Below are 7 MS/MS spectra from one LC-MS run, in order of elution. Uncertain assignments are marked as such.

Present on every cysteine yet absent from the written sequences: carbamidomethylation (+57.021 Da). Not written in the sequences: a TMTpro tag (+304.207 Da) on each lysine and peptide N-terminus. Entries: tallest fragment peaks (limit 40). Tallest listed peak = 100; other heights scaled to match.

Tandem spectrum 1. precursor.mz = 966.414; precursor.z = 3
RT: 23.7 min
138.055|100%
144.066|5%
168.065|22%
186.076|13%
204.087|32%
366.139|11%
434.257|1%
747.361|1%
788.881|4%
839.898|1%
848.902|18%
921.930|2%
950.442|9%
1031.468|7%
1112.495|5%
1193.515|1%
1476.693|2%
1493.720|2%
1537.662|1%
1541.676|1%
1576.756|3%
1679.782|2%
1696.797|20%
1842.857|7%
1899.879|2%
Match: unidentified

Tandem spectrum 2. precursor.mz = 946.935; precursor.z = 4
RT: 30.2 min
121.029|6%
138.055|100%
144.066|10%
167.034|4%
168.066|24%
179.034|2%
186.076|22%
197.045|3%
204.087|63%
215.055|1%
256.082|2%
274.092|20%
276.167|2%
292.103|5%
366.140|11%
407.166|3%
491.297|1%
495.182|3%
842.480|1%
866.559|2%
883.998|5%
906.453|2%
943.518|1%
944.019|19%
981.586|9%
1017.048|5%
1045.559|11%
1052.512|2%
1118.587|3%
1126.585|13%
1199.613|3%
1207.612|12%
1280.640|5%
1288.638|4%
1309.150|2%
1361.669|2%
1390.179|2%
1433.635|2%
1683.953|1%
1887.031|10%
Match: KEDALN[Glycan:HexNAc5Hex4Fuc1NeuAc1]ETR
Est. probability: 90%
Other candidates: nothing close
Share of listed intensity explained: 88%
Backbone bonds with an ion: 3 of 8
Protein match: Clusterin (CLU, P10909)
Position in protein: 81-89
Labelled peaks:
y2 +TR	276.17
b2 +KE	866.56
b3 +D	981.59
b3²⁺	491.30
oxonium HexNAc fragment	138.06
oxonium HexNAc fragment	144.07
oxonium HexNAc-2H2O	168.07
oxonium HexNAc-H2O	186.08
oxonium HexNAc	204.09
oxonium NeuAc-H2O	274.09
oxonium NeuAc	292.10
oxonium HexHexNAc	366.14
Y0²⁺	842.48
Y1²⁺	944.02
Y1+Fuc²⁺	1017.05
Y2²⁺	1045.56
Y2+Fuc²⁺	1118.59
Y3²⁺	1126.59
Y4²⁺	1207.61
Y5²⁺	1288.64
Y0	1683.95
Y1	1887.03

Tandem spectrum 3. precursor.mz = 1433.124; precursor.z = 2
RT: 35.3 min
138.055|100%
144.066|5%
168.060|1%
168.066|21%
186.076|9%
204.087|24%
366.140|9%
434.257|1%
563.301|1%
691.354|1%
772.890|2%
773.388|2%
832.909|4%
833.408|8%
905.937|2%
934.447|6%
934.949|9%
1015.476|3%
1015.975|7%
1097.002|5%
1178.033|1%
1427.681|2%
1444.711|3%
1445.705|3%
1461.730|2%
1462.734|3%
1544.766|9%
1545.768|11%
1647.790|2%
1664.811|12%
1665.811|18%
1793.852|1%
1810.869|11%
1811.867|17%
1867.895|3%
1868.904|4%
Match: EEQFN[Glycan:HexNAc3Hex4Fuc1]STFR
Est. probability: 90%
Other candidates: nothing close
Share of listed intensity explained: 82%
Backbone bonds with an ion: 3 of 8
Protein match: Immunoglobulin heavy constant gamma 2 (IGHG2, P01859)
Position in protein: 172-180
Labelled peaks:
b1 +E	434.26
b2 +E	563.30
b3 +Q	691.35
b5-H2O	934.45
oxonium HexNAc fragment	138.06
oxonium HexNAc fragment	144.07
oxonium HexNAc-2H2O	168.07
oxonium HexNAc-H2O	186.08
oxonium HexNAc	204.09
oxonium HexHexNAc	366.14
Y1²⁺	832.91
Y1+Fuc²⁺	905.94
Y3²⁺	1015.48
Y0	1461.73
Y1	1664.81
Y1+Fuc	1810.87
Y2	1867.90
Y1²⁺+i	833.41
Y0+i	1462.73
Y1+i	1665.81
Y1+Fuc+i	1811.87
Y2+i	1868.90

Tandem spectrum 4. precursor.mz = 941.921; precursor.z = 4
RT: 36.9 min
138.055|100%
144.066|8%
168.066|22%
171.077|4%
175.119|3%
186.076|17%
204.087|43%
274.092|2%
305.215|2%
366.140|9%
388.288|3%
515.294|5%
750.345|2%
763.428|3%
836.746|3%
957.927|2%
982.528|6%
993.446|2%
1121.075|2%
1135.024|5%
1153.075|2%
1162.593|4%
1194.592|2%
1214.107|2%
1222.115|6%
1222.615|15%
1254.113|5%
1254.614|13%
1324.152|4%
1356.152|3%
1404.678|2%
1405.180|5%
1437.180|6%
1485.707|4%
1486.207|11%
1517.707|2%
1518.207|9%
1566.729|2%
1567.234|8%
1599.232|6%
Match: not identified

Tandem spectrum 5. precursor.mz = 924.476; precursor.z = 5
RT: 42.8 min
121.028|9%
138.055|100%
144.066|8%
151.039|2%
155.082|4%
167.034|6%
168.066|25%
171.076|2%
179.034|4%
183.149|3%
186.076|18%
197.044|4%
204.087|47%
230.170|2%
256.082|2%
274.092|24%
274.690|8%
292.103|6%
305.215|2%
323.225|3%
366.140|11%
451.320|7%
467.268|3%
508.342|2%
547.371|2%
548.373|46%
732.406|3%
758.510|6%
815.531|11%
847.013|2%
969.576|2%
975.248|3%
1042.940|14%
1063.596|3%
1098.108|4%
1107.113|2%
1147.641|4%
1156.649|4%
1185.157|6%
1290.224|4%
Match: KLHINHNNLTESVGPLPK carrying about 1695 Da of N-glycan of unsettled composition
Est. probability: 90%
Other candidates: nothing close
Labelled peaks:
y1 +K	451.32
y2 +P	548.37
y2²⁺	274.69
y4 +PL	758.51
y5 +G	815.53
b9²⁺	847.01
oxonium HexNAc fragment	138.06
oxonium HexNAc fragment	144.07
oxonium HexNAc-2H2O	168.07
oxonium HexNAc-H2O	186.08
oxonium HexNAc	204.09
oxonium NeuAc-H2O	274.09
oxonium NeuAc	292.10
oxonium HexHexNAc	366.14
Y0³⁺	975.25
Y1³⁺	1042.94
internal-GP	155.08
whole tag	305.22

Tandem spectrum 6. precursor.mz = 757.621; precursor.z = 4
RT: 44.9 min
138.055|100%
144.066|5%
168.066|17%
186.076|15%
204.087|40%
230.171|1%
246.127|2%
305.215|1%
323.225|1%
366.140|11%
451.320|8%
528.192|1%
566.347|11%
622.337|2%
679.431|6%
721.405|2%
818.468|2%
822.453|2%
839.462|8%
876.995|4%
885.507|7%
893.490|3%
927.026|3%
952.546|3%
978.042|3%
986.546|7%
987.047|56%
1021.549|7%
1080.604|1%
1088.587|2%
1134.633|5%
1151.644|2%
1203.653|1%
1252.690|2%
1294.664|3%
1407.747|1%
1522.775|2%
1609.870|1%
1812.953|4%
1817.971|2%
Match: N[Glycan:HexNAc3Hex4]VTAQICIDK
Est. probability: 90%
Other candidates: nothing close
Share of listed intensity explained: 84%
Backbone bonds with an ion: 8 of 9
Protein match: Collagen alpha-1(VI) chain (COL6A1, P12109)
Position in protein: 804-813
Labelled peaks:
y1 +K	451.32
y2 +D	566.35
y3 +I	679.43
y4 +C	839.46
y5 +I	952.55
y6 +Q	1080.60
y7 +A	1151.64
y8 +T	1252.69
b5	818.47
oxonium HexNAc fragment	138.06
oxonium HexNAc fragment	144.07
oxonium HexNAc-2H2O	168.07
oxonium HexNAc-H2O	186.08
oxonium HexNAc	204.09
oxonium HexHexNAc	366.14
oxonium Hex2HexNAc	528.19
Y0²⁺	885.51
Y1²⁺	987.05
Y2²⁺	1088.59
whole tag	305.22

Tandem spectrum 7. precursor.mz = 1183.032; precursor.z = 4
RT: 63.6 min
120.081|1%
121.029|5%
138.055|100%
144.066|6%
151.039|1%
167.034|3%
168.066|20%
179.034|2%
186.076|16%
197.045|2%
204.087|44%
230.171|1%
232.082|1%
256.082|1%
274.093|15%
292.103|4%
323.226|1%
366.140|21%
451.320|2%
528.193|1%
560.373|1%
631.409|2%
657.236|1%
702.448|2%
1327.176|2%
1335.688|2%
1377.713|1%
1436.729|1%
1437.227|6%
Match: unidentified

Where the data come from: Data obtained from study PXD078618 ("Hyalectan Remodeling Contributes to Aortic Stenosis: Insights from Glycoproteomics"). The sample was sourced from Homo sapiens. Experimental condition: material: aortic valve leaflet; extract: guanidine HCl extract, glycopeptide enriched (HILIC-Z); multiplexed groups: control valve, noncalcified and calcified regions of diseased valve, pooled reference. Enzyme used for proteolysis: trypsin. Setup: Orbitrap Ascend, HCD.